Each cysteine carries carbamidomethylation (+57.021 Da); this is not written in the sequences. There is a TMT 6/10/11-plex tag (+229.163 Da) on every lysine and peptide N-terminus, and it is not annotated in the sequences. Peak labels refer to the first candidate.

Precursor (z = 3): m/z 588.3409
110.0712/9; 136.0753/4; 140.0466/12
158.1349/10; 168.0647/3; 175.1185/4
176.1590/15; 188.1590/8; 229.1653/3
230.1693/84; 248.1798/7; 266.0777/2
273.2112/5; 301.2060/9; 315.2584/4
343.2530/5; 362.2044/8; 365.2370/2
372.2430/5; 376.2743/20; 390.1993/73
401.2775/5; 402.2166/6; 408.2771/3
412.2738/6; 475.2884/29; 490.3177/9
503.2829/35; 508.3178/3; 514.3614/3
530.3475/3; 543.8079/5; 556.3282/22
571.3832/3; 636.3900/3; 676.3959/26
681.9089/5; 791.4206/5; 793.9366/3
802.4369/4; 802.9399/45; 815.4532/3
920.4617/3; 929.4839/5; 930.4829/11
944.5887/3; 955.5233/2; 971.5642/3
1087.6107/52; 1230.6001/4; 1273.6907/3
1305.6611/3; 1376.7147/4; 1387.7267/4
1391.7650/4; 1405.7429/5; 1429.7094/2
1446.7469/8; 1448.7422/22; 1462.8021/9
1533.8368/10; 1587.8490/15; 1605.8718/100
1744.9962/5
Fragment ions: intact tag (230.1693) | a1 (273.2112) | b1 (301.2060) | b2 (372.2430) | y1 (376.2743) | y2 (490.3177) | y3 (676.3959) | y4 (791.4206) | y5 (920.4617) | b6 (1087.6107) | b7 (1273.6907) | b8 (1387.7267) | y7 (1391.7650) | y8 (1462.8021)
ID: AANKEDWNK - 0.99
Mods: only the fixed ones
Chemical formula: C70[13C]12H130N17[15N]3O22
Explained intensity: 30%
Bond coverage: 7 of 8
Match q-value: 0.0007
Protein's organism: Nematostella vectensis
Neutral mass: 1762.001 Da

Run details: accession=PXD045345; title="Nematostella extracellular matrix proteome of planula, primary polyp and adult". The sample under study is from Nematostella vectensis. Conditions of this sample: material: decellularized mesoglea (extracellular matrix). Proteins were proteolysed with trypsin. The instrument in this experiment was Q Exactive.